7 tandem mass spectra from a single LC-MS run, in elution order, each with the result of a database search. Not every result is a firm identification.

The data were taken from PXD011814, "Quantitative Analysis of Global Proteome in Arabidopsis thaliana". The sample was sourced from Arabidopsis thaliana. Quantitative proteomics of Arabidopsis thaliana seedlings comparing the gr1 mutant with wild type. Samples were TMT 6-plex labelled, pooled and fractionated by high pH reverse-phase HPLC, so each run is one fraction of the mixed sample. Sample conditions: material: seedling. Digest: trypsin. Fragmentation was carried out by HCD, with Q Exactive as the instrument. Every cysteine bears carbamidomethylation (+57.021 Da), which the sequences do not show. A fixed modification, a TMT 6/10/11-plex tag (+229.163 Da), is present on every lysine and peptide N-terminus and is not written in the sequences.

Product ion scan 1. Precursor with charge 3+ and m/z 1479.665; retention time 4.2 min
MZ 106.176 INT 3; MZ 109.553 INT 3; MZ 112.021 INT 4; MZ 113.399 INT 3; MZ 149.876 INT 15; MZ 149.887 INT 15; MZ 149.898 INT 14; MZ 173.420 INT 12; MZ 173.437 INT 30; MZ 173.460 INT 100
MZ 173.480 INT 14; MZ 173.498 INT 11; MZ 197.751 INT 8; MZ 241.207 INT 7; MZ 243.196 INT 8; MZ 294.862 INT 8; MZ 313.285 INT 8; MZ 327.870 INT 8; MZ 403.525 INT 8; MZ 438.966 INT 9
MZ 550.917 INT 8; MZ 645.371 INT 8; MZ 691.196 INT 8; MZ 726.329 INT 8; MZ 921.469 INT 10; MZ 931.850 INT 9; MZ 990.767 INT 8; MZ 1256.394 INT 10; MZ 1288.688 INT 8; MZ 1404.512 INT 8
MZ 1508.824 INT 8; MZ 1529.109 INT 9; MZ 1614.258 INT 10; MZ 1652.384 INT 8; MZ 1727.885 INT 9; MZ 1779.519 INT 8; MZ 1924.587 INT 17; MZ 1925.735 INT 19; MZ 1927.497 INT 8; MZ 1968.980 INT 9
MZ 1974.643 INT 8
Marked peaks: none made
Top hit: unidentified
Measured neutral mass: 4435.973 Da

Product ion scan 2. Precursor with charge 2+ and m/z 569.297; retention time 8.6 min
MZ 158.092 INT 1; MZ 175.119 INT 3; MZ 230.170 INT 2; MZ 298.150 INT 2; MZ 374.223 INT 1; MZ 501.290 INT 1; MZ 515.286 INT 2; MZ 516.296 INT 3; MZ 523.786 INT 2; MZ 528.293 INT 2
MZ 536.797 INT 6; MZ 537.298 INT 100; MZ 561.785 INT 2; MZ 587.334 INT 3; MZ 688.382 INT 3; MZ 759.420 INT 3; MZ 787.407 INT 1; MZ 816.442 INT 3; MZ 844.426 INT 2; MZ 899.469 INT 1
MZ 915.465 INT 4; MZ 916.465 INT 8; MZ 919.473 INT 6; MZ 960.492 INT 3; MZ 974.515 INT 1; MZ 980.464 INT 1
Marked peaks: 175.12 = y1, 374.22 = b2, 516.30 = b4, 587.33 = b5, 688.38 = b6, 759.42 = b7, 816.44 = b8, 158.09 = y1-17, 787.41 = y9-64, 537.30 = precursor-64^2, 230.17 = tag ion
Top hit: GSAAATAGM[+15.9949]R
How sure: 0.90
Measured neutral mass: 1136.579 Da
Residues whose order the peaks leave open: G1-S2

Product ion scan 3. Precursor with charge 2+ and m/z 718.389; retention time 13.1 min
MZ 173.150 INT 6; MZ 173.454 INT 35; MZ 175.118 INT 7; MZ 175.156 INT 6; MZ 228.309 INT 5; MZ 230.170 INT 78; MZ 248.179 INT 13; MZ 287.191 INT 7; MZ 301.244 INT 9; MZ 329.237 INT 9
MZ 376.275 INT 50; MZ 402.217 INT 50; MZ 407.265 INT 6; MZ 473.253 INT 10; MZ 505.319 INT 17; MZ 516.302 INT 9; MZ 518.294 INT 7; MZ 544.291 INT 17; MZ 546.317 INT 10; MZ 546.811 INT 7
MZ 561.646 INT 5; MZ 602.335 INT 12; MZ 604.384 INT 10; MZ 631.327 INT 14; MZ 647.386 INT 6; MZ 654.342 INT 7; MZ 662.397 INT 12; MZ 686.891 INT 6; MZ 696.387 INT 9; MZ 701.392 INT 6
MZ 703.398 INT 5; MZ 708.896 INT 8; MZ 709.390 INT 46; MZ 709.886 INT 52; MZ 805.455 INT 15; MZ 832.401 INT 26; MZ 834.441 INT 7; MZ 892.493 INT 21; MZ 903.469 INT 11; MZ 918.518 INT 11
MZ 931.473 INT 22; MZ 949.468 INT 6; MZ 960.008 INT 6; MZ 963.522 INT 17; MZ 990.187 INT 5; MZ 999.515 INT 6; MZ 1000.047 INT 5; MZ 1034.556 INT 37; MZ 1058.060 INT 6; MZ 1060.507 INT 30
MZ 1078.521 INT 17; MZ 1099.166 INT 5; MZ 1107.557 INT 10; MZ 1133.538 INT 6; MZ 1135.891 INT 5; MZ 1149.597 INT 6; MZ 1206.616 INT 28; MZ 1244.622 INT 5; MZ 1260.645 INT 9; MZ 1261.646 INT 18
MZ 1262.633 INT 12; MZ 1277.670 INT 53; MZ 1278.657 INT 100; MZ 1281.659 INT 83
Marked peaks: 376.28 = y1, 505.32 = y2, 604.38 = y3, 805.46 = y5, 892.49 = y6, 963.52 = y7, 1034.56 = y8, 1149.60 = y9, 287.19 = b1, 402.22 = b2, 473.25 = b3, 544.29 = b4, 631.33 = b5, 832.40 = b7, 931.47 = b8, 1060.51 = b9, 701.39 = y4-17, 903.47 = a8, 709.39 = precursor-18^2, 709.89 = precursor-17^2, 230.17 = tag ion
Top hit: GDAASSNVEK
How sure: 0.90
Measured neutral mass: 1434.763 Da
Residues whose order the peaks leave open: S6-N7

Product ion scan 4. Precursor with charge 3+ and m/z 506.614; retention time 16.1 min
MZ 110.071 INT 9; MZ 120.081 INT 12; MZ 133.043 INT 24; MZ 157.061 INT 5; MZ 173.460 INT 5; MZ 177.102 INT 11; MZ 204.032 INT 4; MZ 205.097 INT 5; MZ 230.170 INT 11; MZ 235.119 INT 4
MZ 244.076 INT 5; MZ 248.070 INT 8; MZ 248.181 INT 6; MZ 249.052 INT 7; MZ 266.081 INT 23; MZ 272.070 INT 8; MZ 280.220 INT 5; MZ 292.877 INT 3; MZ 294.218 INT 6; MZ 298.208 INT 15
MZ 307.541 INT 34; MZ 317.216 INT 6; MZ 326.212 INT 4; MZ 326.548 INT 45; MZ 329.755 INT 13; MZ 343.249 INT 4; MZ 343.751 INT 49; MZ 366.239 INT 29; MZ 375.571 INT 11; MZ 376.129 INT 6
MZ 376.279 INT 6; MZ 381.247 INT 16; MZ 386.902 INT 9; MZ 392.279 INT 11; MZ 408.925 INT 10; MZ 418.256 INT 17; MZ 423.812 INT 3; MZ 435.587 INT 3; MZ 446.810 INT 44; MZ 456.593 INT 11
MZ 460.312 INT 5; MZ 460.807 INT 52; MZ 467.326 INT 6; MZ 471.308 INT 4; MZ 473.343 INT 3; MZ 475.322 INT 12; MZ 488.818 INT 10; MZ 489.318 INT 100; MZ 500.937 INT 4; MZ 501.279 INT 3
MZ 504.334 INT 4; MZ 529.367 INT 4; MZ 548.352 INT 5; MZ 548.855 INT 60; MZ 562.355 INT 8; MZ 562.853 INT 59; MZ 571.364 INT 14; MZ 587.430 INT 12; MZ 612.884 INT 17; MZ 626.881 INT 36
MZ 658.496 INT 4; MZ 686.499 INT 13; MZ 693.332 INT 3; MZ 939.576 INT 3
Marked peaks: 266.08 = y2, 587.43 = b1, 294.22 = b1^2, 686.50 = b2, 343.75 = b2^2, 392.28 = b3^2, 460.81 = b4^2, 489.32 = b5^2, 562.85 = b6^2, 626.88 = b7^2, 248.07 = y2-18, 376.13 = y3-18, 658.50 = a2, 500.94 = precursor-17^3, 177.10 = internal-GF-28, 205.10 = internal-GF, 235.12 = internal-PH, 110.07 = imm. H, 120.08 = imm. F, 133.04 = imm. C(cam), 230.17 = tag ion
Top hit: KVPHGFQCS
How sure: 0.99
Measured neutral mass: 1516.820 Da
Residues whose order the peaks leave open: C8-S9

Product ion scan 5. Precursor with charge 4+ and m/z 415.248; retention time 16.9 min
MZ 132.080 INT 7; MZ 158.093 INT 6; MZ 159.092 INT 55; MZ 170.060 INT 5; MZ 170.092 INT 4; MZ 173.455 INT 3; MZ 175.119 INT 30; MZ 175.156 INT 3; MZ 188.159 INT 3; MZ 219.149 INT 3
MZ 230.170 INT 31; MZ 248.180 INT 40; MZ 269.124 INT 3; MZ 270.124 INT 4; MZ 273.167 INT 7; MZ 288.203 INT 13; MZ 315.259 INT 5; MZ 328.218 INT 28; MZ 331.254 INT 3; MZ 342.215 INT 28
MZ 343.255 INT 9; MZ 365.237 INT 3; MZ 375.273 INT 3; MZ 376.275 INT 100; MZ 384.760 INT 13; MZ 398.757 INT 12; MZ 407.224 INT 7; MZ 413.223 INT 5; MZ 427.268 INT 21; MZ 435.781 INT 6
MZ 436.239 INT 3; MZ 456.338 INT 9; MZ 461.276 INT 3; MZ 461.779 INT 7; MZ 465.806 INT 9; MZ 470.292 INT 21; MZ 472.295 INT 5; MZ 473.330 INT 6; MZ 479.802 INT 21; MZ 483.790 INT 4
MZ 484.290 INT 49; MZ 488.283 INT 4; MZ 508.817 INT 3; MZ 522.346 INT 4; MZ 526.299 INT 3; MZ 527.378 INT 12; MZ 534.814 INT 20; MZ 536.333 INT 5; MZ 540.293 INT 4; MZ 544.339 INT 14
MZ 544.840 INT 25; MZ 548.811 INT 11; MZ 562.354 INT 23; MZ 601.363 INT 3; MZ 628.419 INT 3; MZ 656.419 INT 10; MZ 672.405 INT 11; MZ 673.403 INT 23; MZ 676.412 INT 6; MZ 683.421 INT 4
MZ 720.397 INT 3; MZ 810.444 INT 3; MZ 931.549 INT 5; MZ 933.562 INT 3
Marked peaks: none made
Top hit: unidentified
Measured neutral mass: 1656.963 Da

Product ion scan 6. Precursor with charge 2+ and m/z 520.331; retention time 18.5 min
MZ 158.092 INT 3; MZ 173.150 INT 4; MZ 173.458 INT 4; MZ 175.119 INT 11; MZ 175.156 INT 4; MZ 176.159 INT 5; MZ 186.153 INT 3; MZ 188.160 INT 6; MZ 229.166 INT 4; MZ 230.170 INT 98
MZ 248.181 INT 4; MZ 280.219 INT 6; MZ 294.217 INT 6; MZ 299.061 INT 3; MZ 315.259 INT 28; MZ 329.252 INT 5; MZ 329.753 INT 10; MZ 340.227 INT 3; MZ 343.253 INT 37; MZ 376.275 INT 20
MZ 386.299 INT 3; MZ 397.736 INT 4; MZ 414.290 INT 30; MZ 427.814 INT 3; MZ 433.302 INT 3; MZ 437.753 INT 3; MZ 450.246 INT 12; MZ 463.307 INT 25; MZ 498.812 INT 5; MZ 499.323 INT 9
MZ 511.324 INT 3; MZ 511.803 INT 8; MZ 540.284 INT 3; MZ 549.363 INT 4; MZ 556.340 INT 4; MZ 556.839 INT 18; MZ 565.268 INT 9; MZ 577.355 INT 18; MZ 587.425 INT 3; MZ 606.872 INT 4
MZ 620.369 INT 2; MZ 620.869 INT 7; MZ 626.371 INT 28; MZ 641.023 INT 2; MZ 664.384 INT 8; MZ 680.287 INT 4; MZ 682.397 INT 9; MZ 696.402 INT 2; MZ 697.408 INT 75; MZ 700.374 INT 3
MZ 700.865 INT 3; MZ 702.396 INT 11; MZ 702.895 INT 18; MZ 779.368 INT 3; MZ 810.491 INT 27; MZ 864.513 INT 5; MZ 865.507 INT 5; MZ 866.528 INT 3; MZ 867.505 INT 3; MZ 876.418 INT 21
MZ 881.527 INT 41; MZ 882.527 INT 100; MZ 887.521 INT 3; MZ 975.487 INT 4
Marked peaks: none made
Top hit: unknown
Measured neutral mass: 1038.647 Da

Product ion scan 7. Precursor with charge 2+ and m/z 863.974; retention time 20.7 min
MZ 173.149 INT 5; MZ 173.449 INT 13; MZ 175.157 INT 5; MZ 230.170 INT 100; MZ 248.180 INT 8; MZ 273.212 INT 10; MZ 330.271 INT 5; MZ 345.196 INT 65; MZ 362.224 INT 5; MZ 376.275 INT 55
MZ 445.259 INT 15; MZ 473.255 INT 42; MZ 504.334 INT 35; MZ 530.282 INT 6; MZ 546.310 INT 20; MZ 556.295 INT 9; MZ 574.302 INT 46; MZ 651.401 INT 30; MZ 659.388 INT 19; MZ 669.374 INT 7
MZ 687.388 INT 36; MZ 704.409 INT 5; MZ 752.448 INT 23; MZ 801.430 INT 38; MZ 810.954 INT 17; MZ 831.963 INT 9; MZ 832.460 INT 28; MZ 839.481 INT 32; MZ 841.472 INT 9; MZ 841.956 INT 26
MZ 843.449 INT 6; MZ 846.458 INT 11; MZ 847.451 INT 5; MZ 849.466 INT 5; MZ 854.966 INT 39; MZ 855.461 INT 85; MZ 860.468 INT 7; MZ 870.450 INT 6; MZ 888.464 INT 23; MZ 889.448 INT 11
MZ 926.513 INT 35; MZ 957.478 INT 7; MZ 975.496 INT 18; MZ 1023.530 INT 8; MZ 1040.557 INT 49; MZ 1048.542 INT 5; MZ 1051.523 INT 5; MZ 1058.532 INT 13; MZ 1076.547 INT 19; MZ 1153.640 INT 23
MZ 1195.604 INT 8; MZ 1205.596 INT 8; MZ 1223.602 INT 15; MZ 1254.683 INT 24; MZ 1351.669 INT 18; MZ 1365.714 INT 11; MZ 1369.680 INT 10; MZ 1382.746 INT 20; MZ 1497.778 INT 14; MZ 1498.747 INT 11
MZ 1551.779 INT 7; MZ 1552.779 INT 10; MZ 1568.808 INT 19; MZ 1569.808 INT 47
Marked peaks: 376.28 = y1, 504.33 = y2, 651.40 = y3, 752.45 = y4, 839.48 = y5, 926.51 = y6, 1040.56 = y7, 1153.64 = y8, 1254.68 = y9, 1382.75 = y10, 345.20 = b1, 473.26 = b2, 574.30 = b3, 687.39 = b4, 801.43 = b5, 888.46 = b6, 975.50 = b7, 1076.55 = b8, 1223.60 = b9, 1351.67 = b10, 1023.53 = y7-17, 1365.71 = y10-17, 556.30 = b3-18, 669.37 = b4-18, 870.45 = b6-18, 957.48 = b7-18, 1058.53 = b8-18, 1205.60 = b9-18, 445.26 = a2, 546.31 = a3, 659.39 = a4, 860.47 = a6, 1048.54 = a8, 854.97 = precursor-18^2, 855.46 = precursor-17^2, 230.17 = tag ion
Top hit: DQTLNSSTFQK
How sure: 0.99
Measured neutral mass: 1725.933 Da
Residues whose order the peaks leave open: none